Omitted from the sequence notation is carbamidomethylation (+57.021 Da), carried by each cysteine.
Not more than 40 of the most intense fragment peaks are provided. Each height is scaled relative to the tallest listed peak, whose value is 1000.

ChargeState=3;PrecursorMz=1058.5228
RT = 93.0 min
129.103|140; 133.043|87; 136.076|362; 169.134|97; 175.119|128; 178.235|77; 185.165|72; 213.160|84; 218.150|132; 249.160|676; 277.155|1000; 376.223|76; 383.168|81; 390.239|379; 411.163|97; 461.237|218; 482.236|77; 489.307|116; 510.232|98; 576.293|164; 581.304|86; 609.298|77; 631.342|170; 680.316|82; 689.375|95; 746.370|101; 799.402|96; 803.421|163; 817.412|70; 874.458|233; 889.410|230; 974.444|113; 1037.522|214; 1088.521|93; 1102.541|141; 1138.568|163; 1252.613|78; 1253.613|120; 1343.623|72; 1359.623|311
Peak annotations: y2+ +AK (218.150) | y4+ +NE (461.237) | y6+ +AV (631.342) | y7+ +D (746.370) | y11+ (1102.541) | y13+ +PC (1359.623) | y13++ (680.316) | y20++ (1088.521) | b2+ +YL (277.155) | b3+ +I (390.239) | b4+ +V (489.307) | y1-H2O+ (129.103) | y18-H2O++ (974.444) | a2+ (249.160) | internal IV-CO (185.165) | internal IV (213.160) | internal TDGH (411.163) | immonium C(cam) (133.043) | immonium Y (136.076)
Peptide matches: {"YLIVVTDGHPLEGYKEPCGGLEDAVNEAK": 0.90}
Chemical formula: C140H217N35O47S
Calculated mass: 3172.5387 Da
Precursor mass error: +2.5 ppm
Explained intensity: 64%
Backbone bonds with an ion: 10 of 28
Source protein: Collagen alpha-1(VI) chain (COL6A1, P12109)
Protein positions: 152-180
Order not fixed by the main ion series: Y1-L2, V5-H9, P10-E16, P17-C18, G19-E22, A24-V25, N26-E27, A28-K29

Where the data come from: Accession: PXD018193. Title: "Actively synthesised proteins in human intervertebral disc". This sample is of Homo sapiens origin. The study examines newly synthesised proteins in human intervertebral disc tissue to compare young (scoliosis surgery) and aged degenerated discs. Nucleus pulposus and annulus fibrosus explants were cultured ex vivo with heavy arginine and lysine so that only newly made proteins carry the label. Sample conditions: material: nucleus pulposus; treatment: ex vivo explant culture with heavy arginine and lysine in hypoxia (1% oxygen); time: 7 days; medium: arginine- and lysine-free alpha-MEM with 10% dialysed FBS, Arg6 and Lys4. Protease used: trypsin. Spectra were acquired by HCD fragmentation; the instrument was Orbitrap Fusion Lumos.